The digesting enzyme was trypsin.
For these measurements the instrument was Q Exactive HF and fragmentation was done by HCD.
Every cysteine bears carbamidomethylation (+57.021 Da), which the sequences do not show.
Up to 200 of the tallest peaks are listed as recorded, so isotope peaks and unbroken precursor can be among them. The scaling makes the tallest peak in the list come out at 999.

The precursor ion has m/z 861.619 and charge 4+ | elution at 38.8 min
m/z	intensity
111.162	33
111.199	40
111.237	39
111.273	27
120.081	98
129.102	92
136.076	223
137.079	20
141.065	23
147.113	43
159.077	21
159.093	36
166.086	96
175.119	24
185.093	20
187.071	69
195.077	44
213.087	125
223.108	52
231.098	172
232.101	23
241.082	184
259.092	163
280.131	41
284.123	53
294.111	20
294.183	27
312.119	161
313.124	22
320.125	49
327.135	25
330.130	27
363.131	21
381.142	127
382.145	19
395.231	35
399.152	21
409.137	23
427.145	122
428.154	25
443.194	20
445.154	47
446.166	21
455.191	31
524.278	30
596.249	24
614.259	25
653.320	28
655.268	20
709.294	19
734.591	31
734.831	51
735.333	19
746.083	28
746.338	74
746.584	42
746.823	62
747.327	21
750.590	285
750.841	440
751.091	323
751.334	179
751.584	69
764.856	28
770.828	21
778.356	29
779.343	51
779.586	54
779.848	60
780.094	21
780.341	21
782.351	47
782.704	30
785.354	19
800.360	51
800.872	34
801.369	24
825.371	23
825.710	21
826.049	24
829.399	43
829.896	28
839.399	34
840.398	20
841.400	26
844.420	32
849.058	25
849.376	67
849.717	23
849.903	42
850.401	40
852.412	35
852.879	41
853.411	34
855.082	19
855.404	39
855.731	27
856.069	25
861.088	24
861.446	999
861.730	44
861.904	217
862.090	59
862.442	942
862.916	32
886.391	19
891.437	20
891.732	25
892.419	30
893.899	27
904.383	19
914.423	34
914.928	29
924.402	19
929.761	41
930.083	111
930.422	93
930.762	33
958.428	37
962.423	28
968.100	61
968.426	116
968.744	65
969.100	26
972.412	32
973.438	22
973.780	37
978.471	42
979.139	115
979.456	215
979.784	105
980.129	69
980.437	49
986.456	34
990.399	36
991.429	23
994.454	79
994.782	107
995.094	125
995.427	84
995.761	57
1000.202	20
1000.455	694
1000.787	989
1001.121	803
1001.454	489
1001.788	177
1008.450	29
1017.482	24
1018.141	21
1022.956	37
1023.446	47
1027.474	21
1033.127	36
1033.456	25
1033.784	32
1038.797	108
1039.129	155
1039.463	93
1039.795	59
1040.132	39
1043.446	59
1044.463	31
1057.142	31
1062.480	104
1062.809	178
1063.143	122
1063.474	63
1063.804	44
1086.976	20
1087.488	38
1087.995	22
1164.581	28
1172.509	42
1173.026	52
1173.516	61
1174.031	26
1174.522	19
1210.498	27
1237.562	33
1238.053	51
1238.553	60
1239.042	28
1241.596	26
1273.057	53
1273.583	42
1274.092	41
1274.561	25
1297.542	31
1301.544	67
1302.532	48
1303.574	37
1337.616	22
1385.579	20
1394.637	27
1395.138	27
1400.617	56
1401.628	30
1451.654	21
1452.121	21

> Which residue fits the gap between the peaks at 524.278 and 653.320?
The distance between the peaks is 129.042, which fits the residue mass of glutamate (E), 129.043.

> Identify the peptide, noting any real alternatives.
EEADPDNQAETAKEEEEKVEEGM[Oxidation]WEETFK, 99%

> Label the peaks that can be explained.
y1 = 147.113 | y2 = 294.183 | y3 = 395.231 | y4 = 524.278 | y5 = 653.320 | y6 = 839.399 | y8 = 1043.446 | y9 = 1172.509 | y10 = 1301.544 | y11 = 1400.617 | y12^2 = 764.856 | y14^2 = 893.899 | y15^2 = 958.428 | y16^2 = 1022.956 | y17^2 = 1086.976 | y19^2 = 1173.026 | y19^3 = 782.351 | y20^2 = 1237.562 | y20^3 = 825.371 | y21^2 = 1273.057 | y21^3 = 849.058 | y22^3 = 891.732 | y23^3 = 929.761 | y24^2 = 1451.654 | y24^3 = 968.100 | y25^3 = 1000.455 | y26^3 = 1038.797 | y26^4 = 779.343 | y27^3 = 1062.480 | b2 = 259.092 | b3 = 330.130 | b4 = 445.154 | y1-18 = 129.102 | y8-64 = 979.456 | y14-64^2 = 861.904 | b2-18 = 241.082 | b3-18 = 312.119 | b4-18 = 427.145 | b25-17^2 = 1452.121 | a2 = 231.098 | int ADP = 284.123 | int PDN = 327.135 | int ADPD = 399.152 | int NQAE = 443.194 | int PDNQ = 455.191 | int PDNQAE = 655.268 | imm F = 120.081 | imm W = 159.093 | a2 isotope = 232.101 | b3-18 isotope = 313.124 | y20^3 isotope = 825.710 | y20^3 2nd isotope = 826.049 | y6 isotope = 840.398 | y24^3 isotope = 968.426 | y25^3 isotope = 1000.787 | y25^3 2nd isotope = 1001.121 | y25^3 3rd isotope = 1001.454 | y26^3 isotope = 1039.129 | y26^3 2nd isotope = 1039.463 | y26^3 3rd isotope = 1039.795 | y27^3 isotope = 1062.809 | y27^3 2nd isotope = 1063.143 | y27^3 3rd isotope = 1063.474 | y9 isotope = 1173.516 | y9 2nd isotope = 1174.522 | y20^2 isotope = 1238.053 | y20^2 2nd isotope = 1238.553 | y11 isotope = 1401.628